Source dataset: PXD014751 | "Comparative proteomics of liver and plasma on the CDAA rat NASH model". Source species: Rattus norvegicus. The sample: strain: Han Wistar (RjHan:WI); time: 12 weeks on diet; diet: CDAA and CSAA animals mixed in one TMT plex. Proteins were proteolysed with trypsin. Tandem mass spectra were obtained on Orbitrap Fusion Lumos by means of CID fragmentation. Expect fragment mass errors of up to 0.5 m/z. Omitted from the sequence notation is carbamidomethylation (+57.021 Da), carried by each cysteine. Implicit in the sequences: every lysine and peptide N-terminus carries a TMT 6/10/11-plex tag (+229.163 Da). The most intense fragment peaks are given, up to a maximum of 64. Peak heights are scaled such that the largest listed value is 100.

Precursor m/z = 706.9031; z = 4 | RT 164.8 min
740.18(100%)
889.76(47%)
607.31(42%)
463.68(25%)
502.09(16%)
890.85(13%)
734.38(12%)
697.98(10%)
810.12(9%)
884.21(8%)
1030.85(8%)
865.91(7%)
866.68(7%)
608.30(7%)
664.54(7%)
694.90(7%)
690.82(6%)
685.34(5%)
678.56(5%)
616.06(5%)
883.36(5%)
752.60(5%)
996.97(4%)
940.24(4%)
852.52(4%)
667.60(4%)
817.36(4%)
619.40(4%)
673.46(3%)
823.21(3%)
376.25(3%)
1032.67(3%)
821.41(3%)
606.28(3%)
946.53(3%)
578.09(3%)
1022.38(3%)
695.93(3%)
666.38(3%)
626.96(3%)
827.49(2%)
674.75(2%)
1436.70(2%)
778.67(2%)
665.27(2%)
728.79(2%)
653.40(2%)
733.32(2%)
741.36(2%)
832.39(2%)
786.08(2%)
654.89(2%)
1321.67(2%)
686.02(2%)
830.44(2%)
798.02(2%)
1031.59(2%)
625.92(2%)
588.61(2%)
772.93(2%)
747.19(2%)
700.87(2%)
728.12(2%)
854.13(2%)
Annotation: 376.25 y(1) +K, 1031.59 y(5), 810.12 y(8)^2 +DDK, 940.24 y(10)^2 +FL, 740.18 y(13)^3 +PQN, 607.31 b(3) +DFD, 832.39 b(5) +PQ, 946.53 b(6) +N, 1321.67 b(9) +FLD, 1436.70 b(10) +D, 734.38 y(13)-18^3, 608.30 b(3) 13C
Best candidate: DFDPQNFLDDKGQLKK (prob. 99%)
PTMs: only the fixed ones; Chemical formula: C117[13C]16H210N26[15N]4O36; Calculated monoisotopic mass: 2823.5942 Da; Share of listed intensity explained: 41%; Observed mass: 2823.583 Da